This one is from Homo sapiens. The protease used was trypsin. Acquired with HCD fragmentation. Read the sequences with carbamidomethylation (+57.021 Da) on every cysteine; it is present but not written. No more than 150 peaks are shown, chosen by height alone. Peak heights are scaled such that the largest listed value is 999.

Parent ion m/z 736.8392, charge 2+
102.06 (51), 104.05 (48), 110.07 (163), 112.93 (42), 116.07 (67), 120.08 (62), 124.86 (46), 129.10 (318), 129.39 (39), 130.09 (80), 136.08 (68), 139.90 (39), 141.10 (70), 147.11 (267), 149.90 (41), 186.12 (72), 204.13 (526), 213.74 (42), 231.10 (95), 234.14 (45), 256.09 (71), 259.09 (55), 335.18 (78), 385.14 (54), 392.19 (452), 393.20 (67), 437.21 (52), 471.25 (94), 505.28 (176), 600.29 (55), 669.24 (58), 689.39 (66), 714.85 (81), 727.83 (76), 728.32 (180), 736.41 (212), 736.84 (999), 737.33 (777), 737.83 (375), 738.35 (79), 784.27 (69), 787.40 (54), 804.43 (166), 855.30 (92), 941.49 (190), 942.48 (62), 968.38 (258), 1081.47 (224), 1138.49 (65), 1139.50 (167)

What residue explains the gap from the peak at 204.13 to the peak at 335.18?
The step is 131.05; methionine (M) has residue mass 131.04 and matches it.

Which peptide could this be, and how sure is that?
GSEEEHDALIGMGK (99%)

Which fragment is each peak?
prec(2+) 736.84; prec(2+) iso1 737.33; y2 204.13; y4 392.19; prec(2+) iso2 737.83; y1-H2O 129.10; y1 147.11; b9 968.38; b10 1081.47; y9 941.49; prec-NH3(2+) 728.32; y5 505.28; y8 804.43; immonium H 110.07; int. EE-CO 231.10; y9(2+) 471.25; b8 855.30; y1-NH3 130.09; y3 335.18; prec-H2O(2+) 727.83; y2-H2O 186.12; b3-H2O 256.09; b7 784.27; y4 iso1 393.20; y7 689.39; b11 1138.49; y9 iso1 942.48; b6 669.24; int. EE 259.09; y11(2+) 600.29; y8-NH3 787.40; b4-H2O 385.14; immonium E 102.06; immonium M 104.05